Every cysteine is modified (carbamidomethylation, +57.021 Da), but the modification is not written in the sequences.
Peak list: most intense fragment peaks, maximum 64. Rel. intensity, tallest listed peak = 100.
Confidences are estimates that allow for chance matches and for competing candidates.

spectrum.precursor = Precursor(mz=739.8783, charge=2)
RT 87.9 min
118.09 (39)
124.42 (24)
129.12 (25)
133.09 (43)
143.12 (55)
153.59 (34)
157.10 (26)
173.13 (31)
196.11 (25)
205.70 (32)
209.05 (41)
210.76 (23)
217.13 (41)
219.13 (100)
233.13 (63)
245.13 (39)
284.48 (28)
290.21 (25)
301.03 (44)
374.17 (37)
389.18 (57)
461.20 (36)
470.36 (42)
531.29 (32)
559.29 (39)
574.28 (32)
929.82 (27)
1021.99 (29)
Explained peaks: y1+ = 118.09; y2+ = 219.13; b5+ = 559.29; y5-H2O+ = 574.28; a2+ = 143.12; a5+ = 531.29; internal-PYQ = 389.18
Best candidate: AVPYQGIASPFETV
ID confidence: possible, 60%

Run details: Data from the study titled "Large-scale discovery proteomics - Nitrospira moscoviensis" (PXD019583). The sample is from Nitrospira moscoviensis. Sample conditions: run type: fraction series; strain: M-1; genome: NZ_CP011801.1; material: cells; medium: NOB mineral salts medium with nitrite; setting: membrane bioreactor, steady state; extract: soluble protein fraction, high pH reversed-phase fractionated; fraction: high pH fraction 5. Proteins were cut into peptides with trypsin. The instrument in this experiment was Q Exactive.